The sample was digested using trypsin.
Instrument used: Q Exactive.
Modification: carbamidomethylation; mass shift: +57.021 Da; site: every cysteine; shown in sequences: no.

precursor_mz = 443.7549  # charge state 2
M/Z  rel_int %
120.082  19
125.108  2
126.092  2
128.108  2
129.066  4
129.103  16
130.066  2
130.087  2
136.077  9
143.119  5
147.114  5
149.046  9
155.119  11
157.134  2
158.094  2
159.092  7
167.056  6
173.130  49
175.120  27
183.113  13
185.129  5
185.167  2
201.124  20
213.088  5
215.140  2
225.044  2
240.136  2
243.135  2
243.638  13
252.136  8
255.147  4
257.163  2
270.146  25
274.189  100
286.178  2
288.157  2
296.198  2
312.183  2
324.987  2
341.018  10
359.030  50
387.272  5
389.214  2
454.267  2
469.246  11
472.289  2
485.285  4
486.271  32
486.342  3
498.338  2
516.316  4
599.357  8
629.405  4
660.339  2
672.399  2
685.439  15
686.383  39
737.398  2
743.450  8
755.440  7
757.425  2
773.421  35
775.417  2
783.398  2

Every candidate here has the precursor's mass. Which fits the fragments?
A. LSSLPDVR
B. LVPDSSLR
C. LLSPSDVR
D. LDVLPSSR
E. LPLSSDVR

LSSLPDVR, labeled A.

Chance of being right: 0.99
Annotated peaks:
m/z 158.094: y1-NH3
m/z 173.130: a2
m/z 175.120: y1
m/z 183.113: b2-H2O
m/z 201.124: b2
m/z 213.088: int PD
m/z 243.638: y4²⁺
m/z 257.163: y2-NH3
m/z 270.146: b3-H2O
m/z 274.189: y2
m/z 288.157: b3
m/z 389.214: y3
m/z 469.246: y4-NH3
m/z 486.271: y4
m/z 599.357: y5
m/z 686.383: y6
m/z 773.421: y7